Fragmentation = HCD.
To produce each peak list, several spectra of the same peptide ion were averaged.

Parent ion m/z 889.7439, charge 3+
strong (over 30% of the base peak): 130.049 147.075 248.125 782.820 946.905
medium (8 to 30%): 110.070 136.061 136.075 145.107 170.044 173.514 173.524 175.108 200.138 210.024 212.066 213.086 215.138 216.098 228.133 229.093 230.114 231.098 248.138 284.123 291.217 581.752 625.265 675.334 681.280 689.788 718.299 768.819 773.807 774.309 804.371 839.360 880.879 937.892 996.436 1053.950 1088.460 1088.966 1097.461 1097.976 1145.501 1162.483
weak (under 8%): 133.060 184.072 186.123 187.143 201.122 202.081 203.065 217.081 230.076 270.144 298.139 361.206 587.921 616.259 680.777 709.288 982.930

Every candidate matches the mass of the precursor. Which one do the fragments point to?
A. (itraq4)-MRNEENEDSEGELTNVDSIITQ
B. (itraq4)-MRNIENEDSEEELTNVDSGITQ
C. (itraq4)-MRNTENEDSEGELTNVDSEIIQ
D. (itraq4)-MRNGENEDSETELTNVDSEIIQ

A ((itraq4)-MRNEENEDSEGELTNVDSIITQ). Counting the matched b and y ions gives 16 for A, 3 for B, 2 for C and 2 for D.

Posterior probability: 99%
Peak identities:
mz,ion
147.075,y(1)
248.125,y(2)
361.206,y(3)
675.334,b(4)
804.371,b(5)
1162.483,b(8)
581.752,b(8)++
625.265,b(9)++
689.788,b(10)++
718.299,b(11)++
782.820,b(12)++
839.360,b(13)++
946.905,b(15)++
996.436,b(16)++
1053.950,b(17)++
1097.461,b(18)++
130.049,y(1)-NH3
230.114,y(2)-H2O
231.098,y(2)-NH3
616.259,b(9)-H2O++
680.777,b(10)-H2O++
681.280,b(10)-NH3++
709.288,b(11)-H2O++
773.807,b(12)-H2O++
774.309,b(12)-NH3++
880.879,b(14)-H2O++
937.892,b(15)-H2O++
1088.460,b(18)-H2O++
1088.966,b(18)-NH3++
187.143,internal-LT-CO
201.122,internal-SI
203.065,internal-DS
215.138,internal-LT
216.098,internal-TN
217.081,internal-SE
145.107,whole tag
1097.976,b(18)++ 13C